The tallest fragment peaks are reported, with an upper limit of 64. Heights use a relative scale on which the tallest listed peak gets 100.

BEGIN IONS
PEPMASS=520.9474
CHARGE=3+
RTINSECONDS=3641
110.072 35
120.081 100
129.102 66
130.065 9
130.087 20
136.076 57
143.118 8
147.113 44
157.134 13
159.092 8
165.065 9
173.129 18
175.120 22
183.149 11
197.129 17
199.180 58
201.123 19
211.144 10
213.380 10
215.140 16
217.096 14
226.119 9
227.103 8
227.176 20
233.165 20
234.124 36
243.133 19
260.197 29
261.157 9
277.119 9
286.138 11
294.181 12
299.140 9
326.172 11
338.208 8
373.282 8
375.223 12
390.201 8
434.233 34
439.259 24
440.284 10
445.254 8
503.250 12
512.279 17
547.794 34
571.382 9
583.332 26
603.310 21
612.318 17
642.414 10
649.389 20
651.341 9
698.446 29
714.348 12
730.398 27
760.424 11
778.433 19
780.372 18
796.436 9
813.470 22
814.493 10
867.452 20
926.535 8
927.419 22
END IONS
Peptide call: (pyro)-QLLEAGVHFGHLTR, 0.99
PTMs: cyclisation to pyroglutamate on the N-terminus; Molecular formula: C71H109N21O19; Error: -0.3 ppm; Intensity explained: 30%; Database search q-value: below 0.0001; Observed mass: 1559.820 Da
Peak labels: 175.12 y1, 583.33 y5, 730.40 y6, 867.45 y7, 434.23 y7^2+, 512.28 y9^2+, 547.79 y10^2+, 612.32 y11^2+, 338.21 b3, 603.31 y11-H2O^2+, 197.13 a2, 110.07 immonium H, 120.08 immonium F

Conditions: The sample derives from Maribacter sp. MAR_2009_72. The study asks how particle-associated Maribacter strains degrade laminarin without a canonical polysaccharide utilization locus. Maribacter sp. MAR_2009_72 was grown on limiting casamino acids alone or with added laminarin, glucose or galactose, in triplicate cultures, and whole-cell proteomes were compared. Recorded for this sample: strain: MAR_2009_72 (DSM 29384); material: cells; medium: HaHa_100V with 0.3 g/L casamino acids; treatment: galactose; dose: 2 g/L; time: harvest at OD600 0.25. For digestion, trypsin was used. Run on Q Exactive HF, fragmented with HCD.